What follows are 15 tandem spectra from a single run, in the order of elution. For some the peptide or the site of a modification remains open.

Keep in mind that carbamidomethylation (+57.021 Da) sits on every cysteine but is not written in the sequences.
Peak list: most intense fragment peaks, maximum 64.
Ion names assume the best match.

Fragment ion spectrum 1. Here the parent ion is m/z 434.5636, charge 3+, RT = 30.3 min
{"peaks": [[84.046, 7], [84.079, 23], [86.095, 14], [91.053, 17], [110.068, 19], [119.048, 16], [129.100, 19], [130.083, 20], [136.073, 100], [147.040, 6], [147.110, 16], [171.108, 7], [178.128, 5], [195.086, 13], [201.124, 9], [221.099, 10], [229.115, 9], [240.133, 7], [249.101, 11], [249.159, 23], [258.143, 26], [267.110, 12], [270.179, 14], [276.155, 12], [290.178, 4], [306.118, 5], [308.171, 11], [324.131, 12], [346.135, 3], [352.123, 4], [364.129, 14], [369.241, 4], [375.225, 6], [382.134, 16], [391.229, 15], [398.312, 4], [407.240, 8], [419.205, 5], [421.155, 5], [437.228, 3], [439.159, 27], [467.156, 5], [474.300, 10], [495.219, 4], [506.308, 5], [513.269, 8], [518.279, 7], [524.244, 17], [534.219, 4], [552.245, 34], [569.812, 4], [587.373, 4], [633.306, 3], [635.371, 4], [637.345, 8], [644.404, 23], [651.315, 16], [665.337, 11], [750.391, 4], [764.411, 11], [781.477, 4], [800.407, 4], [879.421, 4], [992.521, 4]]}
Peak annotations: 84.046 Imm-E-H2O, 84.079 Imm-K-NH3, 86.095 Imm-L/I, 129.100 y1-H2O, 130.083 y1-NH3, 136.073 Imm-Y, 147.110 y1, 249.159 a2, 258.143 y2-H2O, 270.179 internal GIV, 276.155 y2, 306.118 internal EHG-H2O, 308.171 internal HGI, 324.131 internal EHG, 364.129 internal DEH-H2O, 375.225 y3, 382.134 internal DEH, 391.229 y7++, 407.240 internal HGIV, 439.159 internal DEHG, 474.300 y4, 495.219 internal LDEH, 513.269 y9++, 569.812 y10++, 587.373 y5, 644.404 y6, 764.411 y7-NH3, 781.477 y7
Possible identities:
* YLDEHGIVVEK - 99%
Backbone bonds with an ion: 9 of 10

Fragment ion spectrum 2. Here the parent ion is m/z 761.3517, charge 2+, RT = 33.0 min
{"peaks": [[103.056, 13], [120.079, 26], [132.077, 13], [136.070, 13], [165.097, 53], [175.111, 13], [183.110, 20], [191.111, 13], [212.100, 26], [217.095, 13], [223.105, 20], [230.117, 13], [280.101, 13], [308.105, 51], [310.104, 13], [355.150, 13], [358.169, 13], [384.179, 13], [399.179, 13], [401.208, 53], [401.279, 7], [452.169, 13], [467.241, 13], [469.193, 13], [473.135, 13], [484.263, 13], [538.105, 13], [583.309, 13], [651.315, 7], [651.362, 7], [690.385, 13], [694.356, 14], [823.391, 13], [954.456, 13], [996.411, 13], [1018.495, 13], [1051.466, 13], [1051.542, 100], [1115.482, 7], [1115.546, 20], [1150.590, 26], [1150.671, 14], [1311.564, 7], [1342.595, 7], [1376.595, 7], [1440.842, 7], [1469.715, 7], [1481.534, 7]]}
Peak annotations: 120.079 Imm-F, 280.101 a2, 308.105 b2, 384.179 y3-NH3, 401.208 y3, 954.456 y8-CH4SO, 1018.495 y8, 1115.546 y9, 1150.590 y10-CH4SO
Possible identities:
* FCVPNQEVM[Oxidation]PER - 90%
Backbone bonds with an ion: 4 of 11

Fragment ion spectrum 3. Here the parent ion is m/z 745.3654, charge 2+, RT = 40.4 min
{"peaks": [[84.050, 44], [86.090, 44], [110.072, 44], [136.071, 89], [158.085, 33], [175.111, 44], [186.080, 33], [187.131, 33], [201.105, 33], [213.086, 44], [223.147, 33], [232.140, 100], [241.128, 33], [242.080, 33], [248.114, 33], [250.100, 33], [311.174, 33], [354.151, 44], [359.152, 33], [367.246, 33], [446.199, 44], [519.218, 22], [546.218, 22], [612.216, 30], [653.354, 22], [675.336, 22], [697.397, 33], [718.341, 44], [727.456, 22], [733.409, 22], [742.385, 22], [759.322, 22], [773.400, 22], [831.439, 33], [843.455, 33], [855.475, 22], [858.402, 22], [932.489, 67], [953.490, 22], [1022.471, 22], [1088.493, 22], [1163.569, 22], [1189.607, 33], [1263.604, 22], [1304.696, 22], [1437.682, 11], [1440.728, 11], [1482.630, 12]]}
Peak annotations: 186.080 b2, 232.140 y2, 718.341 y6, 831.439 y7, 932.489 y8, 1189.607 y11
Possible identities:
* NADGSLTLELEDGR - 90%
Backbone bonds with an ion: 6 of 13

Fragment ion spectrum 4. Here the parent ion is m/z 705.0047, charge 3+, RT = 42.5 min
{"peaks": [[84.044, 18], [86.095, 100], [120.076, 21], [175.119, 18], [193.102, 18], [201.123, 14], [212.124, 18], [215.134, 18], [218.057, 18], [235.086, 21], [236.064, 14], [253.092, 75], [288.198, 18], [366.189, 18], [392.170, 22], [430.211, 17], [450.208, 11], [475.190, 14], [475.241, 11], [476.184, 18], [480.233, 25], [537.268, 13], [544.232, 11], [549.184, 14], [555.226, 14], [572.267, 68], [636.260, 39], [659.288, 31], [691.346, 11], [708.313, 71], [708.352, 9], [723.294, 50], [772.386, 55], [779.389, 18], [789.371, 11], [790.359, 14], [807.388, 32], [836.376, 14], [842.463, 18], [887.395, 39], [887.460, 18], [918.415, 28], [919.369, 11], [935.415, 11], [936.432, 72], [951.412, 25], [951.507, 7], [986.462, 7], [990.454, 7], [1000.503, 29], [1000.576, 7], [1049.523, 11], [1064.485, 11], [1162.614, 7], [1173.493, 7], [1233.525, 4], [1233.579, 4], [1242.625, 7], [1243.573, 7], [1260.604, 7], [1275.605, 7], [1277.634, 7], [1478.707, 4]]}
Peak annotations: 84.044 Imm-E-H2O, 86.095 Imm-L/I, 175.119 y1, 201.123 internal IS, 218.057 internal GC, 235.086 b2-H2O, 253.092 b2, 366.189 b3, 392.170 y3, 480.233 b4, 537.268 b5, 572.267 y5-CH4SO, 636.260 y5, 708.313 b7, 723.294 y6, 772.386 y7-CH4SO, 779.389 b15-NH3++, 789.371 b8-H2O, 790.359 b8-NH3, 807.388 b8, 836.376 y7, 918.415 b9-H2O, 919.369 b9-NH3, 936.432 b9, 951.412 y8, 990.454 y18-H2O++, 1000.503 y9-CH4SO, 1049.523 b10, 1064.485 y9, 1162.614 b11, 1242.625 y11-CH4SO, 1260.604 b12-NH3, 1277.634 b12
Possible identities:
* DHLNGNGVEIIDISPM[Oxidation]GCR - 99%
Backbone bonds with an ion: 14 of 18

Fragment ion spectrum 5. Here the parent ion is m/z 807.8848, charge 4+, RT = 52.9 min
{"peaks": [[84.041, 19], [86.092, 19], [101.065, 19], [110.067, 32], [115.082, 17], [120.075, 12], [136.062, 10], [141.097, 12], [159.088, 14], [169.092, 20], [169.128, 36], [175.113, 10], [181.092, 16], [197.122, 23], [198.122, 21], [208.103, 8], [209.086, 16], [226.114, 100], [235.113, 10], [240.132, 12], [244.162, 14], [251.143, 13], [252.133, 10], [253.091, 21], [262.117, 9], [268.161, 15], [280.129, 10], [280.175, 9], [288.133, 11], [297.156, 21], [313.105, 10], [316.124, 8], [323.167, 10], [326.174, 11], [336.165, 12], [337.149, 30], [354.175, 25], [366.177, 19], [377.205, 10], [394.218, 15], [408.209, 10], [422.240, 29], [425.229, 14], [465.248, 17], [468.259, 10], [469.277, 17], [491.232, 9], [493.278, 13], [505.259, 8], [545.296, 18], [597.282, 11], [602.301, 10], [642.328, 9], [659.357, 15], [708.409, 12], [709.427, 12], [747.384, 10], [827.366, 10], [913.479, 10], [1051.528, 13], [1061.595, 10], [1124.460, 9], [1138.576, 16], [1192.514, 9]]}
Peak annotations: 175.113 y1, 208.103 y3-NH3++, 288.133 a2, 316.124 b2, 545.296 y4, 642.328 y5-NH3, 659.357 y5, 1051.528 y9, 1124.460 b9-H2O, 1138.576 y10
Possible identities:
* EWLHDSQMDLHDIHIGYSSGTFNLQER - 60%
* something unlisted - 40%

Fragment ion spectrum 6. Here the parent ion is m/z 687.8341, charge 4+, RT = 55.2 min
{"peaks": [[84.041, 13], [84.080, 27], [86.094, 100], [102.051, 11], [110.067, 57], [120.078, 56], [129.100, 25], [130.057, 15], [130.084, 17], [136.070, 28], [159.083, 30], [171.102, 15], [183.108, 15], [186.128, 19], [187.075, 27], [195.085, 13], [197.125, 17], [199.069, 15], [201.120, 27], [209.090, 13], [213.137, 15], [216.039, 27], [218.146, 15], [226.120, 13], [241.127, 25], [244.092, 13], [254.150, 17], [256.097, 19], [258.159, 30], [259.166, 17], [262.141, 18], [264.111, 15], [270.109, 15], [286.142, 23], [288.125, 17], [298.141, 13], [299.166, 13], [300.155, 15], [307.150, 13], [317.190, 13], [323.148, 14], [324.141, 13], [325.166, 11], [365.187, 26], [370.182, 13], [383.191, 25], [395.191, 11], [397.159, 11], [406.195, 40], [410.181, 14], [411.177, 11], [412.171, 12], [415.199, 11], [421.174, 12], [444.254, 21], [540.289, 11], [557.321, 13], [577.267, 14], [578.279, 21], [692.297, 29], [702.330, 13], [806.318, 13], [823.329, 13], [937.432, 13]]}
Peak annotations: 84.080 Imm-K-NH3, 86.094 Imm-L/I, 120.078 Imm-F, 129.100 y1-H2O, 130.084 y1-NH3, 195.085 y4-NH3++, 258.159 a2, 262.141 y2, 270.109 internal ESA-H2O, 286.142 internal VEG, 288.125 internal ESA, 300.155 internal EGL, 323.148 internal GHQ, 406.195 y4, 410.181 internal SGHQ, 412.171 y8++, 415.199 b3, 577.267 y6, 692.297 y7, 806.318 y8-NH3, 823.329 y8
Possible identities:
* WVEGLTFIGESASGHQILMDGNSGDK - 55%
* something unlisted - 45%

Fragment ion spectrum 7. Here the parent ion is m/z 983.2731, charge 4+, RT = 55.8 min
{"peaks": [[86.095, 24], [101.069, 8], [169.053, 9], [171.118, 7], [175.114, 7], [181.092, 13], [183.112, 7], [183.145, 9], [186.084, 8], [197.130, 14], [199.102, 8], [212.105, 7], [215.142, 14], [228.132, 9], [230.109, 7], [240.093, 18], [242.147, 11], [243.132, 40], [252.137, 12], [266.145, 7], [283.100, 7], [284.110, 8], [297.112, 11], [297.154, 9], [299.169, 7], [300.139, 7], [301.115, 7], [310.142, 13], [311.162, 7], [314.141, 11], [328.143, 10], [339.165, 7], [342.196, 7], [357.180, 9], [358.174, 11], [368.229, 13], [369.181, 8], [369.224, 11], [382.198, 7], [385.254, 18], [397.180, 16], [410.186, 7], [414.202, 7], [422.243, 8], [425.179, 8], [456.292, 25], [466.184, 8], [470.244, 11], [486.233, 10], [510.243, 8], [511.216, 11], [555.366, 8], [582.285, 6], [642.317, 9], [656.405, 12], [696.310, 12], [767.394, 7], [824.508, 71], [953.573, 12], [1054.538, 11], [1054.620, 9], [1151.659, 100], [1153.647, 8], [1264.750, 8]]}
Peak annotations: 86.095 Imm-L/I, 101.069 Imm-Q, 171.118 internal AV, 175.114 y1, 215.142 a2, 228.132 internal VQ, 243.132 b2, 299.169 internal NAL, 301.115 internal QGD, 339.165 internal EVQ-H2O, 342.196 b3, 357.180 internal EVQ, 358.174 internal TQQ, 368.229 y3-NH3, 385.254 y3, 414.202 internal EVQG, 456.292 y4, 470.244 b4, 486.233 internal TQQQ, 510.243 b5-NH3, 555.366 y5, 642.317 b6, 656.405 y6, 824.508 y8, 953.573 y9, 1054.538 b10, 1054.620 y10, 1151.659 y11, 1264.750 y12
Possible identities:
* IEVQGDLNNALTQQQGQLDGAVANSTLPTEPATVAPIR - 90%
Backbone bonds with an ion: 15 of 37

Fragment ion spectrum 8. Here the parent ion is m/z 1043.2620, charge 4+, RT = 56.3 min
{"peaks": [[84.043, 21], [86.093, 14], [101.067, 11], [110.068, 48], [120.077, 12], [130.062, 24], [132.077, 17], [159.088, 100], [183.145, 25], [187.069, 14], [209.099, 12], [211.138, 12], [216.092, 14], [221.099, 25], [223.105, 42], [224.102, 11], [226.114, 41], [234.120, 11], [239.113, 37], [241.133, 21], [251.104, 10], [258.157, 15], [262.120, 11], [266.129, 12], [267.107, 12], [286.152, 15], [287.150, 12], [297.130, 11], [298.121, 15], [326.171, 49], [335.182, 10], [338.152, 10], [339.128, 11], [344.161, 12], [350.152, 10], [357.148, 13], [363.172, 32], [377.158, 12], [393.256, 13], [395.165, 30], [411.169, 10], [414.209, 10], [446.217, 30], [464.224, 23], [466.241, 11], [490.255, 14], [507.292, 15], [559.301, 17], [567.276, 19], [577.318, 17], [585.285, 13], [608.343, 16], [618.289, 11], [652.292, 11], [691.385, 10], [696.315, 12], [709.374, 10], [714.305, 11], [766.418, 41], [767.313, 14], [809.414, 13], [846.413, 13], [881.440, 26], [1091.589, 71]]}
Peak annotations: 84.043 Imm-E-H2O, 223.105 a2, 251.104 b2, 266.129 internal HAG, 326.171 internal IDP, 338.152 internal EHA, 363.172 internal TNF, 393.256 y3, 395.165 internal GEHA, 411.169 internal SGEH, 414.209 b7++, 464.224 internal PQHT, 490.255 y4-NH3, 507.292 y4, 577.318 internal PQHTI, 585.285 internal PLDGTT, 608.343 y5, 691.385 y6-H2O, 696.315 b6-H2O, 709.374 y6, 714.305 b6, 766.418 y7, 809.414 b7-H2O, 846.413 b15-H2O++, 881.440 y8, 1091.589 y10
Possible identities:
* SYPQHTIITEESGEHAGEEQDVQWVIDPLDGTTNFVK - 90%
Backbone bonds with an ion: 10 of 36

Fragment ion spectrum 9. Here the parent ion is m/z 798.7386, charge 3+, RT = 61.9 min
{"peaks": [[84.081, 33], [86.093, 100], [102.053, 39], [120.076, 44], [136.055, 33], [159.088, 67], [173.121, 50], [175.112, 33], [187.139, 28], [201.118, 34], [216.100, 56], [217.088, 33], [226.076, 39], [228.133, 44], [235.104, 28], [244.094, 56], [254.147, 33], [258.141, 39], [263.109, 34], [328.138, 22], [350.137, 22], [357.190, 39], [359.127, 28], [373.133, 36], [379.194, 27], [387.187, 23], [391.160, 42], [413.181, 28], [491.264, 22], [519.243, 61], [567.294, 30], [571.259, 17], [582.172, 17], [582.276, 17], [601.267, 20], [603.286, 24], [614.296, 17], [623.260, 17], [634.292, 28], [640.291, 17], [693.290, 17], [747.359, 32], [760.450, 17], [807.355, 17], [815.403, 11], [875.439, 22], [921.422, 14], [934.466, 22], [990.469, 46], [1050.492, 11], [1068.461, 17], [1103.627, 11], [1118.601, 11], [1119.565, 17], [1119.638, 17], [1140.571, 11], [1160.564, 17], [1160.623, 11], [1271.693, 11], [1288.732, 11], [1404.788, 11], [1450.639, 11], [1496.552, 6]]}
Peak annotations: 84.081 Imm-K-NH3, 102.053 Imm-E, 258.141 y2-H2O, 387.187 y3-H2O, 491.264 a4, 519.243 b4, 614.296 y5-H2O, 634.292 b5, 747.359 b6, 815.403 b15-H2O++, 921.422 b8, 990.469 y8, 1160.564 y10, 1404.788 b13
Possible identities:
* KNEFDLSSVTIGLGWDINEEK - 90%
Backbone bonds with an ion: 6 of 20

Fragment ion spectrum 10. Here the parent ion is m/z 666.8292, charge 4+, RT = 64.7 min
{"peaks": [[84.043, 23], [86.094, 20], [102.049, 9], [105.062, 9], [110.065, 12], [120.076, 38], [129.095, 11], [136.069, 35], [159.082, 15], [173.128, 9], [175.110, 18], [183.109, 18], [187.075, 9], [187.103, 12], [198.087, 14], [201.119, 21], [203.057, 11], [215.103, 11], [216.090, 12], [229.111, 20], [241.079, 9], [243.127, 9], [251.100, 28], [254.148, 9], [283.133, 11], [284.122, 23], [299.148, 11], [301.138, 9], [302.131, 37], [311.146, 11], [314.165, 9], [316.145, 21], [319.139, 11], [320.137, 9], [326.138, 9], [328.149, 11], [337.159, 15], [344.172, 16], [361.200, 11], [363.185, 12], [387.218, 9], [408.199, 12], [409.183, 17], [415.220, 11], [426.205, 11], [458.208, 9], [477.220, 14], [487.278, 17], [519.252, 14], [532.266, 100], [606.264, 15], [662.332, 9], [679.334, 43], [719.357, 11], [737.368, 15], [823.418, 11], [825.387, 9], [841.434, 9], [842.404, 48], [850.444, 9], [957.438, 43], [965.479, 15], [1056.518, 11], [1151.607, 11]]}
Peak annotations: 84.043 Imm-E-H2O, 86.094 Imm-L/I, 187.103 b2, 284.122 b3-H2O, 302.131 b3, 319.139 internal FGN, 337.159 internal AHQ, 344.172 y2-NH3, 361.200 y2, 408.199 internal AAHQ, 409.183 internal EAAH, 415.220 b4, 458.208 y3-NH3, 532.266 y4, 662.332 parent-H2O++++, 679.334 y5, 825.387 y6-NH3, 842.404 y6, 957.438 y7, 1056.518 y8, 1151.607 b11
Possible identities:
* VSDLIEAAHQSLSQEVDYFGNWR - 90%
Backbone bonds with an ion: 10 of 22

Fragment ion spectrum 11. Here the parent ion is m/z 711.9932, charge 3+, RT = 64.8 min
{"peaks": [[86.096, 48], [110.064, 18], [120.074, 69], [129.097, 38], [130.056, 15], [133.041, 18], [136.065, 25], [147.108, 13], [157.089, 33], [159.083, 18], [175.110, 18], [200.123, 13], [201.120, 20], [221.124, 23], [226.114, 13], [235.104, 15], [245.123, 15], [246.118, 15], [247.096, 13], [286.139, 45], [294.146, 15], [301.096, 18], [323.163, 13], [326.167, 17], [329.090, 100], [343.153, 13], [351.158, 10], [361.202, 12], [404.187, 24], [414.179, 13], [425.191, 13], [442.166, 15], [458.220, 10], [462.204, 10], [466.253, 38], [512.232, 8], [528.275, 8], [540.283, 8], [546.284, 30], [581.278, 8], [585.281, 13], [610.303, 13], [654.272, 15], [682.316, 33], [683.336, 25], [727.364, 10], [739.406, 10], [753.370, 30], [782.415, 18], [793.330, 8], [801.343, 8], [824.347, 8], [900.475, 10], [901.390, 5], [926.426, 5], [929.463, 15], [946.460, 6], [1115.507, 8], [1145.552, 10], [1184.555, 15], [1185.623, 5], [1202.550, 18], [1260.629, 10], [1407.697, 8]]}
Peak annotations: 86.096 Imm-L/I, 133.041 Imm-C(cam), 301.096 a3, 329.090 b3, 414.179 a4, 442.166 b4, 466.253 y3, 581.278 y4, 654.272 b6-H2O, 682.316 y5, 753.370 y6, 801.343 b7-H2O, 1115.507 y10, 1184.555 y11-H2O, 1202.550 y11
Possible identities:
* [Gln->pyro-Glu]-QGCIETFISGTGFATDYQR - 90%
Backbone bonds with an ion: 8 of 18

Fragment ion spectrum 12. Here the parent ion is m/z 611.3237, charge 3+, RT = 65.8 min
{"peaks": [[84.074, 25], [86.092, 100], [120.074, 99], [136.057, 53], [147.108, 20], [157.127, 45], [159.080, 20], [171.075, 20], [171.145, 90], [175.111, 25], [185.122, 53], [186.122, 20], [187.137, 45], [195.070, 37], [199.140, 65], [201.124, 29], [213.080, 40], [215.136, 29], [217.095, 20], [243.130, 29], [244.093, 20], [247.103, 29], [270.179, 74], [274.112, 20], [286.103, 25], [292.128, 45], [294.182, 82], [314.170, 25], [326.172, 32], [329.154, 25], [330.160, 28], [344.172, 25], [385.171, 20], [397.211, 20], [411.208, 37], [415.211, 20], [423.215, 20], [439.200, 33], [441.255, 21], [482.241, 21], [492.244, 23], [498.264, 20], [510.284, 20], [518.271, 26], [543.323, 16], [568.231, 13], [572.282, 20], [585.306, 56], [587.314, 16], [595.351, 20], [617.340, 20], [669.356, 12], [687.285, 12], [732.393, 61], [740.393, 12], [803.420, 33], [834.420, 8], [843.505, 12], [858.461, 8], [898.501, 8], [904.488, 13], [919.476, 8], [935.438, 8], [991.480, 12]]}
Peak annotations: 147.108 y1, 171.145 a2, 199.140 b2, 270.179 b3, 292.128 internal FSG, 294.182 y2, 314.170 internal ALE, 439.200 internal FSGF, 441.255 y3, 498.264 y4, 585.306 y5, 595.351 b6-H2O, 732.393 y6, 803.420 y7, 858.461 y16-NH3++, 904.488 y8, 991.480 y9
Possible identities:
* VVALETLDSTAFSGFFK - 99%
Backbone bonds with an ion: 11 of 16

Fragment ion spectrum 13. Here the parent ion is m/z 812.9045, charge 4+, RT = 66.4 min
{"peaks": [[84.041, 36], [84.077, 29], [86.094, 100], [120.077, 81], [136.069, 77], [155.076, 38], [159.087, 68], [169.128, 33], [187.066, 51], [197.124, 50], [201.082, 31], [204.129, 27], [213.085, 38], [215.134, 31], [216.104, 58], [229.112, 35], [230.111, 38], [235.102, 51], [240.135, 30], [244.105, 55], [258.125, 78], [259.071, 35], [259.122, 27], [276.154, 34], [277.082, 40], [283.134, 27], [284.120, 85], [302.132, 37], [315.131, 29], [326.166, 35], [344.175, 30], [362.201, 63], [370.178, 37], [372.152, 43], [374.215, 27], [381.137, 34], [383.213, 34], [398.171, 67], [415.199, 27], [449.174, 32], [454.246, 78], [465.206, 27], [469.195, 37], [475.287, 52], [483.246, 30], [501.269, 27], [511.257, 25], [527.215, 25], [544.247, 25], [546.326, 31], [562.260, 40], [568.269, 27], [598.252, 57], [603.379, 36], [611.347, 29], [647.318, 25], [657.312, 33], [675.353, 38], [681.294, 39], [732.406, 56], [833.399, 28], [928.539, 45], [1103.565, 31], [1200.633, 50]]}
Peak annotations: 86.094 Imm-L/I, 155.076 b2-H2O, 259.122 y2-NH3, 276.154 y2, 284.120 b3-H2O, 302.132 b3, 315.131 internal GEQ, 372.152 internal QEN, 374.215 internal M[Oxidation]LL, 398.171 internal PGEN, 415.199 internal WID, 449.174 b4, 544.247 b5-H2O, 562.260 b5, 598.252 internal PGENAE, 603.379 y5, 611.347 b6-CH4SO, 657.312 b6-H2O, 675.353 b6, 732.406 y6, 1103.565 y10, 1200.633 y11
Possible identities:
* TAEM[Oxidation]LLGEQENVGWIDFVPGENAETLIEK - 90%
Backbone bonds with an ion: 9 of 28

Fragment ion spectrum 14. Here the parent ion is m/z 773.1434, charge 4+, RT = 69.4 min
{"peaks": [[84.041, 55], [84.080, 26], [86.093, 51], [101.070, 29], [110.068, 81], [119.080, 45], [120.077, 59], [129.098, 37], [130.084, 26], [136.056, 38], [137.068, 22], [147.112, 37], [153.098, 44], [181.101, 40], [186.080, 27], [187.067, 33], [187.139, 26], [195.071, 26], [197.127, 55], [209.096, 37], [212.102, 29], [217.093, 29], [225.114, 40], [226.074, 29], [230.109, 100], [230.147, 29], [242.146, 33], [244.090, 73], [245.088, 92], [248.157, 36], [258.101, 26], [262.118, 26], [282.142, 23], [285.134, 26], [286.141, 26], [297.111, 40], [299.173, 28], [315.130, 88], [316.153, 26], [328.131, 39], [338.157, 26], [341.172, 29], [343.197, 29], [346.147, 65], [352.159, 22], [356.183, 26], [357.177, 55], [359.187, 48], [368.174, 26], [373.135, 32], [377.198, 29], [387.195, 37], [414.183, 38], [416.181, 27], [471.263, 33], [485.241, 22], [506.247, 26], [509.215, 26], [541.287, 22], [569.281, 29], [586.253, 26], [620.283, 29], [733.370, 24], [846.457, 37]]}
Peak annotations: 84.041 Imm-E-H2O, 84.080 Imm-K-NH3, 101.070 Imm-Q, 130.084 y1-NH3, 147.112 y1, 212.102 b2-H2O, 230.109 b2, 230.147 y2-H2O, 248.157 y2, 286.141 internal DAV, 299.173 internal LGQ, 315.130 internal QDA, 328.131 internal PM[Oxidation]T-H2O, 343.197 b3, 346.147 internal PM[Oxidation]T, 357.177 internal LQD, 359.187 y3-H2O, 373.135 internal NEE, 377.198 y3, 471.263 b4, 506.247 y4, 620.283 y5, 733.370 y6, 846.457 y7
Possible identities:
* TQLQDAVPM[Oxidation]TLGQEFHAFNVLLNEETK - 90%
Backbone bonds with an ion: 10 of 26

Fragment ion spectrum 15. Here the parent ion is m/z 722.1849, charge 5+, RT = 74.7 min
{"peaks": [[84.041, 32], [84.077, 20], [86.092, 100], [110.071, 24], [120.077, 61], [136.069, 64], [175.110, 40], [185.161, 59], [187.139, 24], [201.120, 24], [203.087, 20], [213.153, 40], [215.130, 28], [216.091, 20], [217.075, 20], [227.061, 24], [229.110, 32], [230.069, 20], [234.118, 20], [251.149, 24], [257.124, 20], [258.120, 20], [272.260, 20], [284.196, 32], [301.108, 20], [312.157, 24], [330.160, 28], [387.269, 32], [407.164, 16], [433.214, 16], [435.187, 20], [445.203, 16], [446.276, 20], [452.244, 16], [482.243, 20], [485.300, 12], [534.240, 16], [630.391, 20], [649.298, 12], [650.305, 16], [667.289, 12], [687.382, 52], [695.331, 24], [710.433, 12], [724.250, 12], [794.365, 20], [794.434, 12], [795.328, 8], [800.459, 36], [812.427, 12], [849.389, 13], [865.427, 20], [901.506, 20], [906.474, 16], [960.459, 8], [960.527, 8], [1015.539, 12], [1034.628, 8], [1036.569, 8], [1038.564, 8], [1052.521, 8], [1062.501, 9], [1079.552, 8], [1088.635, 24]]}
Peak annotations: 84.041 Imm-Q-NH3, 110.071 Imm-H, 251.149 b2, 387.269 y3, 433.214 b8++, 650.305 y12-NH3++, 687.382 y6, 695.331 b6, 794.365 b7, 800.459 y7, 865.427 b8, 901.506 y8, 1079.552 b22-H2O++
Possible identities:
* IHSQDNVAVALTDIAAGSVVTIDNDSVTLGQDIVR - 60%
* something unlisted - 40%

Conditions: Phosphopeptide enrichment by HAMMOC (hydroxy acid-modified metal oxide chromatography) followed by LC-MS/MS; some runs analyse a precipitate fraction. The protease used was trypsin.